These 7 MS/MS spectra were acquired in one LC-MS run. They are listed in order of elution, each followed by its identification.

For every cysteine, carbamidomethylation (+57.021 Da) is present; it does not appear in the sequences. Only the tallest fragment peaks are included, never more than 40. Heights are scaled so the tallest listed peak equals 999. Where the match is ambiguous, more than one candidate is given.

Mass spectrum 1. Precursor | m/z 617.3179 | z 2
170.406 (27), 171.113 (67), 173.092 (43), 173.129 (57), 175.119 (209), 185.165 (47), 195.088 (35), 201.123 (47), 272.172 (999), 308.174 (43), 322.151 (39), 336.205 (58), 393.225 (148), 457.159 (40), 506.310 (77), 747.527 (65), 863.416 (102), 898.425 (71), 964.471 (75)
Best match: VVHGIPEDDPR
Assignment confidence: almost certain, 99%
Formula: C53H84N16O18 | Monoisotopic mass: 1232.6149 Da | Bonds covered: 5 of 10
Marked peaks:
171.113  int. GI
175.119  y1
195.088  int. HG
272.172  y2
308.174  int. HGI
336.205  b3
393.225  b4
457.159  int. PEDD
506.310  b5
898.425  y8

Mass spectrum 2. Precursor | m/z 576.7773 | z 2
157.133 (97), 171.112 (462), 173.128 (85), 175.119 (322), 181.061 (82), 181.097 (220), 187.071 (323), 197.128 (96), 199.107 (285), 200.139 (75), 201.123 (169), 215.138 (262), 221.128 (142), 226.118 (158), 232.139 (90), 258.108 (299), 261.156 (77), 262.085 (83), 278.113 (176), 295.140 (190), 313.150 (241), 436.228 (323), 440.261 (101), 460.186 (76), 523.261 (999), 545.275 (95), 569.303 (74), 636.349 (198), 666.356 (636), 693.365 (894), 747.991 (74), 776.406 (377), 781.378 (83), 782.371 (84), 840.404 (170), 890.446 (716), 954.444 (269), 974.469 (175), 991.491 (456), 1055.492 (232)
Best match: PTNM(ox)GISGFGR
Assignment confidence: almost certain, 99%
Formula: C48H77N15O16S | Monoisotopic mass: 1151.5393 Da | Bonds covered: 9 of 10
Marked peaks:
171.112  a2
173.128  int. IS-CO
175.119  y1
181.097  b2-H2O
199.107  b2
201.123  int. IS
232.139  y2
262.085  int. NM(ox)
295.140  b3-H2O
313.150  b3
436.228  y4
460.186  b4
523.261  y5
636.349  y6
693.365  y7
776.406  y8-CH4SO
840.404  y8
890.446  y9-CH4SO
954.444  y9
991.491  y10-CH4SO
1055.492  y10

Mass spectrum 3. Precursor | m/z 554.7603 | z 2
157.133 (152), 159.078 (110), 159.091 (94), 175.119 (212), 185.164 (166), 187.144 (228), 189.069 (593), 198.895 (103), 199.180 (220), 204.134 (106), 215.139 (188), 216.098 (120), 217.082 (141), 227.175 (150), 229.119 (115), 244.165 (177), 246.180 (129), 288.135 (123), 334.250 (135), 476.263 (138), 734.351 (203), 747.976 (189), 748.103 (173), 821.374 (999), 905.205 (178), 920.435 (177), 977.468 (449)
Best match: MGVSEEMLGR
Assignment confidence: almost certain, 99%
Formula: C44H77N13O16S2 | Monoisotopic mass: 1107.5053 Da | Bonds covered: 6 of 9
Marked peaks:
175.119  y1
189.069  b2
217.082  int. SE
288.135  b3
476.263  y4
734.351  y6
821.374  y7
920.435  y8
977.468  y9

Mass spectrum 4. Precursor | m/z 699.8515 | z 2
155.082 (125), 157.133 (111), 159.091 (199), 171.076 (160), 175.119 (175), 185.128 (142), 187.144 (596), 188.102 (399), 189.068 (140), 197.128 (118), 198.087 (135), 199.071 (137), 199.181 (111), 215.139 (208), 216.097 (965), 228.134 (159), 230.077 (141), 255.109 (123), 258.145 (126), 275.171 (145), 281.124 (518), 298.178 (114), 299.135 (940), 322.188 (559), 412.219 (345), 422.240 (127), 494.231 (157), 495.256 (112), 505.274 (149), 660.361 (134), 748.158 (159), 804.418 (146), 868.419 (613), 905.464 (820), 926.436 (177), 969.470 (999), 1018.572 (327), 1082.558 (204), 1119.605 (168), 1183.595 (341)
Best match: NTTITGLEM(ox)FQK
Assignment confidence: almost certain, 99%
Formula: C60H99N15O21S | Monoisotopic mass: 1397.6861 Da | Bonds covered: 6 of 11
Marked peaks:
187.144  int. TI-CO
188.102  a2
197.128  int. TI-H2O
198.087  b2-H2O
199.071  b2-NH3
215.139  int. TI
216.097  b2
258.145  y2-NH3
275.171  y2
299.135  b3-H2O
412.219  b4-H2O
422.240  y3
505.274  y4-CH4SO
804.418  y7-CH4SO
868.419  y7
905.464  y8-CH4SO
969.470  y8
1082.558  y9
1119.605  y10-CH4SO
1183.595  y10

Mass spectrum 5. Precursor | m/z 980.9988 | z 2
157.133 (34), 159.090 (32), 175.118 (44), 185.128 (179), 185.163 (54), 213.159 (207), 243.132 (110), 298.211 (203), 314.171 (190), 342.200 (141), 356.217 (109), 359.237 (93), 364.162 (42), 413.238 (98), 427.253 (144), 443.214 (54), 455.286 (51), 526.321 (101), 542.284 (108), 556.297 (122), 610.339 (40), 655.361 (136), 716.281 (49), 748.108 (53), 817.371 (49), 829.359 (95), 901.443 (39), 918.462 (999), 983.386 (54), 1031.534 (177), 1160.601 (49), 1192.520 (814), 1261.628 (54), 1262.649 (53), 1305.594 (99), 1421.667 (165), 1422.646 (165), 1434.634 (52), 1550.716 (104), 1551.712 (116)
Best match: AIILECTELPPYSDALR
Assignment confidence: highly likely, 90%
Formula: C87H141N21O28S | Monoisotopic mass: 1959.9976 Da | Bonds covered: 10 of 16
Marked peaks:
157.133  a2
175.118  y1
185.128  b2
298.211  b3
356.217  int. ILE
359.237  y3
901.443  y8-NH3
918.462  y8
1031.534  y9
1160.601  y10
1261.628  y11
1421.667  y12
1550.716  y13
1551.712  y13 iso1

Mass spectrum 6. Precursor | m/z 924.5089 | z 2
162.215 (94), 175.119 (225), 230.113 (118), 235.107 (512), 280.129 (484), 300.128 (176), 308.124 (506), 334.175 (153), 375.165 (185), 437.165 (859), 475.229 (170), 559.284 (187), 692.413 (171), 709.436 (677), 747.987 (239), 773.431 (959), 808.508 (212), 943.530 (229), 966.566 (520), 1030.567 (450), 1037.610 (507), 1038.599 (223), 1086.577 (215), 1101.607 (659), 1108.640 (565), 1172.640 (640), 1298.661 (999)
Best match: YAVASALAASAVPALVM(ox)AR
Assignment confidence: highly likely, 90%
Formula: C82H138N22O24S | Monoisotopic mass: 1846.9975 Da | Bonds covered: 7 of 18
Marked peaks:
175.119  y1
230.113  int. ASA
235.107  b2
334.175  b3
475.229  y4-NH3
709.436  y7-CH4SO
773.431  y7
943.530  y9
966.566  y10-CH4SO
1030.567  y10
1037.610  y11-CH4SO
1101.607  y11
1108.640  y12-CH4SO

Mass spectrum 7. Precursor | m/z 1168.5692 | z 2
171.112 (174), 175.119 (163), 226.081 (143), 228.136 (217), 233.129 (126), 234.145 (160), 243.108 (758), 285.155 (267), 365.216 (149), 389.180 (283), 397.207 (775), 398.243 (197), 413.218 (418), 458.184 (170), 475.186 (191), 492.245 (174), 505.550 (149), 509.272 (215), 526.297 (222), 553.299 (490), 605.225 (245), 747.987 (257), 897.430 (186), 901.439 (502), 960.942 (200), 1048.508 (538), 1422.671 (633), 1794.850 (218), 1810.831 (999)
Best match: IGINQPYQSTWFANYGVYSK
Assignment confidence: highly likely, 90%
Formula: C110H154N26O31 | Monoisotopic mass: 2335.1273 Da | Bonds covered: 9 of 19
Marked peaks:
171.112  b2
228.136  int. IN
234.145  y2
243.108  int. NQ
285.155  int. GIN
389.180  int. QPY
397.207  y3
398.243  b4
509.272  b5-NH3
526.297  b5
553.299  y5
901.439  y8
960.942  y16-H2O++
1048.508  y9
1422.671  y12
1810.831  y15

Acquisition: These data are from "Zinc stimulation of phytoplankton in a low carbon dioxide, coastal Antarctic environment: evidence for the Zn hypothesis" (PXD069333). Shipboard incubation experiments with natural coastal Antarctic phytoplankton communities tested whether zinc, iron and vitamin B12 limit growth. Seawater was amended with iron, zinc, B12, combinations, or the iron chelator desferrioxamine B, and the biomass was analysed by metaproteomics to detect zinc and iron stress proteins. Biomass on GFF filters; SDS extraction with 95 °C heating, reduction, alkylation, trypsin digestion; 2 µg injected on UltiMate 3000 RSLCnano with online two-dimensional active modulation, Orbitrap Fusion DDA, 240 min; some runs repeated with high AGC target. The sample: organism: marine phytoplankton community (marine metagenome); material: seawater particulate biomass on GFF filter; setting: coastal Antarctic surface ocean, shipboard incubation; treatment: unamended control. The enzyme used for digestion was trypsin. The instrument used was Orbitrap Fusion.